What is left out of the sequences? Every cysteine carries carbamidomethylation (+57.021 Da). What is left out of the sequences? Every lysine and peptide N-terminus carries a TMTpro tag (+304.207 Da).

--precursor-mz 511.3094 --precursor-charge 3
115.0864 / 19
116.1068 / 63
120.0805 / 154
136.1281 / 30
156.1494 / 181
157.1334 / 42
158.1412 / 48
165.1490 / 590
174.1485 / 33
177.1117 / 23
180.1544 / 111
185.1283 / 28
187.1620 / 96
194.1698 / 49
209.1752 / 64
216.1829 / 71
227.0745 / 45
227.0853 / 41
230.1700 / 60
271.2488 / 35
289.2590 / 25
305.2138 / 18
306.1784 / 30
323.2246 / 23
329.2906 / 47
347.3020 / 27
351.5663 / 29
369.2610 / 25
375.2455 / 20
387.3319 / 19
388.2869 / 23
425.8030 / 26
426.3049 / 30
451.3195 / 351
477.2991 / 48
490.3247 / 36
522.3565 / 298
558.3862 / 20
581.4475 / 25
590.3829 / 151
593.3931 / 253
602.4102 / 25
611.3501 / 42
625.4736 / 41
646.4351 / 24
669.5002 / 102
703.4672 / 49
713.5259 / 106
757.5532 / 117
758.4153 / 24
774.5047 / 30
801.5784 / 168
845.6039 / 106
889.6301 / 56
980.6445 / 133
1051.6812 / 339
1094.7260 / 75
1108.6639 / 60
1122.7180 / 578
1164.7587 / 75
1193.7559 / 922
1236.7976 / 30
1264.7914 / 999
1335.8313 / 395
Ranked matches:
1. TAIIAFCK, fairly high, 90%
Theoretical neutral mass: 1530.9089 Da
Intensity explained: 11%
Bond coverage: 6 of 7
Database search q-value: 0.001
Ion assignments:
451.3195,y1
120.0805,imm(F)
590.3829,b3
703.4672,b4
477.2991,b2
611.3501,y2
774.5047,b5
306.1784,y2^2+
758.4153,y3
305.2138,cleaved tag

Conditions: The proteins were cleaved with trypsin. For these measurements the instrument was Orbitrap Exploris 480. Note that fragments of known charge are reported as if singly charged.